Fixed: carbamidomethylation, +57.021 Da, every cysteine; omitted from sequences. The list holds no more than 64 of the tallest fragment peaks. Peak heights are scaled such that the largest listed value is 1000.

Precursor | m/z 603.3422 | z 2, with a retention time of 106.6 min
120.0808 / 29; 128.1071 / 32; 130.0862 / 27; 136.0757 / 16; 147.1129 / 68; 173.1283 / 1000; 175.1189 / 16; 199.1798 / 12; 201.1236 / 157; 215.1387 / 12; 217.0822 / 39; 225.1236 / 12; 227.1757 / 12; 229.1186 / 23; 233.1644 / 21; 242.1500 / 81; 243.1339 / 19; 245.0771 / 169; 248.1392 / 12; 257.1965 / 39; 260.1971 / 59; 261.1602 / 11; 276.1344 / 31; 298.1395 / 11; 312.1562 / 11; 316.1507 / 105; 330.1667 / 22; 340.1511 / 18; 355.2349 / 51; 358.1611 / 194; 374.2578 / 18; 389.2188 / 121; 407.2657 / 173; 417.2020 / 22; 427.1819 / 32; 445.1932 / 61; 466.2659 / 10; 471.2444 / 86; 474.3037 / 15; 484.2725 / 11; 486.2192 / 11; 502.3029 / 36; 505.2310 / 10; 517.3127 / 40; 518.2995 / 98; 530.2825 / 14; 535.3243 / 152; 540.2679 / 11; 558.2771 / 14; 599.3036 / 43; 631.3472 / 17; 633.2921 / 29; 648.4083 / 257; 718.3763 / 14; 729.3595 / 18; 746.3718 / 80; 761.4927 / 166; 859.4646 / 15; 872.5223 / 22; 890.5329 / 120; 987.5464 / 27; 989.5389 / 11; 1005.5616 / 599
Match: SIDEIIQFLK
Assignment confidence: confident
Mods: none
Formula: C56H92N12O17
Theoretical neutral mass: 1204.6703 Da
Error: -0.4 ppm
Explained intensity: 90%
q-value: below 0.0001
Source protein: Triosephosphate isomerase (g.35302, A0A1B6FCS1)
Residues: 19-28
Labelled peaks: 147.1129: y1; 260.1971: y2; 407.2657: y3; 535.3243: y4; 648.4083: y5; 761.4927: y6; 890.5329: y7; 1005.5616: y8; 201.1236: b2; 316.1507: b3; 445.1932: b4; 558.2771: b5; 130.0862: y1-NH3; 517.3127: y4-H2O; 518.2995: y4-NH3; 872.5223: y7-H2O; 987.5464: y8-H2O; 298.1395: b3-H2O; 427.1819: b4-H2O; 540.2679: b5-H2O; 173.1283: a2; 530.2825: a5; 199.1798: int. II-CO; 215.1387: int. EI-CO; 217.0822: int. DE-CO; 225.1236: int. EI-H2O; 227.1757: int. II; 229.1186: int. ID; 233.1644: int. FL-CO; 242.1500: int. IQ; 243.1339: int. EI; 245.0771: int. DE; 248.1392: int. QF-CO; 261.1602: int. FL; 276.1344: int. QF; 340.1511: int. IDE-H2O; 355.2349: int. IIQ; 358.1611: int. IDE; 389.2188: int. IQF; 471.2444: int. IDEI; 502.3029: int. IIQF; 120.0808: Imm-F

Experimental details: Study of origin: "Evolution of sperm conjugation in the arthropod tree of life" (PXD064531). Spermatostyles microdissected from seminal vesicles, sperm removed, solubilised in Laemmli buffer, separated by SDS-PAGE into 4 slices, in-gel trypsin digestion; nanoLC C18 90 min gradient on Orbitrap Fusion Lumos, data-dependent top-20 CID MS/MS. Recorded for this sample: organism: Cuerna striata; material: spermatostyles (pooled from several males); extract: SDS-PAGE gel slice, in-gel tryptic digest; fraction: gel slice 2. Cleavage enzyme: trypsin. The mass spectrometer used for acquisition was Orbitrap Fusion Lumos.